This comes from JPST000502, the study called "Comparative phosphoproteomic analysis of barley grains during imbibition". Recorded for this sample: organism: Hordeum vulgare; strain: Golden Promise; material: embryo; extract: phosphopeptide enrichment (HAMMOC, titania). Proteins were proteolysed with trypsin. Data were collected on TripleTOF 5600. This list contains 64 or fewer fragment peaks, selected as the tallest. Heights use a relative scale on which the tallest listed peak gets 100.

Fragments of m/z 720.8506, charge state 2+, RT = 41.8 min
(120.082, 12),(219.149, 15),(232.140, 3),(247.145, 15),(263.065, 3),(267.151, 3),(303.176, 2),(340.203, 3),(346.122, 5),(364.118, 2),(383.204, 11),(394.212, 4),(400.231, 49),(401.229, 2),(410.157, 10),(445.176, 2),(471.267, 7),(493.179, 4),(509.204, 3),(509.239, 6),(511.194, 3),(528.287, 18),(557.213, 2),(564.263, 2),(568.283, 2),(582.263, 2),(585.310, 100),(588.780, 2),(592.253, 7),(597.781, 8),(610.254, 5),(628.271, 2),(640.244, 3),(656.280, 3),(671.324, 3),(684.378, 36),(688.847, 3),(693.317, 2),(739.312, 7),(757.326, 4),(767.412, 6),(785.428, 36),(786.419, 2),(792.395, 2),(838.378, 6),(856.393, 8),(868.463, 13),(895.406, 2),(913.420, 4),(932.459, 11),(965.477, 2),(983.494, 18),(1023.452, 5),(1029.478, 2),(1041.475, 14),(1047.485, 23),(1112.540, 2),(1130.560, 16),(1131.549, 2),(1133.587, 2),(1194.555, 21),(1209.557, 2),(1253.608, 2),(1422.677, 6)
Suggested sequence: VFFDM(ox)TVGGAPAGR (almost certain, 99%)
Modifications: oxidation on M5
Chemical formula: C64H97N17O19S
Calculated mass: 1439.6867 Da
Bonds covered: 12 of 13
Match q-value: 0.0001
Measured neutral mass: 1439.687 Da
Order taken from the database: G13-R14
Annotated peaks:
immonium F 120.08
a2 219.15
y2 232.14
b2 247.15
y3 303.18
DM(ox)T internal 364.12
y4-NH3 383.20
b3 394.21
y4 400.23
y5 471.27
b4 509.24
y6 528.29
y7-NH3 568.28
y7 585.31
y12-H2O++ 588.78
y12++ 597.78
b5 656.28
y13++ 671.32
y8 684.38
parent-CH4SO++ 688.85
b6-H2O 739.31
b6 757.33
y9-H2O 767.41
y9 785.43
b7-CH4SO 792.40
b7-H2O 838.38
b7 856.39
y10-CH4SO 868.46
b8-H2O 895.41
b8 913.42
y10 932.46
y11-CH4SO 983.49
b10-H2O 1023.45
y11-H2O 1029.48
b10 1041.48
y11 1047.49
y12-CH4SO 1130.56
y12 1194.56
b12 1209.56